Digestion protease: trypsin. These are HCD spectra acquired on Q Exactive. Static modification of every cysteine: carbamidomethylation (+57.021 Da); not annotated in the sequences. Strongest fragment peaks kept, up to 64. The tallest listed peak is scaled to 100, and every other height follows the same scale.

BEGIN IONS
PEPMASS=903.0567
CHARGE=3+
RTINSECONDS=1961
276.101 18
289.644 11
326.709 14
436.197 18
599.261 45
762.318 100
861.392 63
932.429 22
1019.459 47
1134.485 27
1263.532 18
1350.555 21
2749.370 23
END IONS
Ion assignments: M[Oxidation]Q internal at 276.10, y3 at 436.20, y4 at 599.26, y5 at 762.32, y6 at 861.39, y7 at 932.43, y8 at 1019.46, y9 at 1134.49, y10 at 1263.53, y11 at 1350.56
Matches:
1. SSSTAYM[Oxidation]QLSSPTSEDSAVYYCTR (0.90)
Modifications: oxidation on M7
Calculated mass: 2706.1425 Da
Error: +2.1 ppm
Backbone bonds with an ion: 9 of 23
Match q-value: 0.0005
Order taken from the database: S1-T13, C22-R24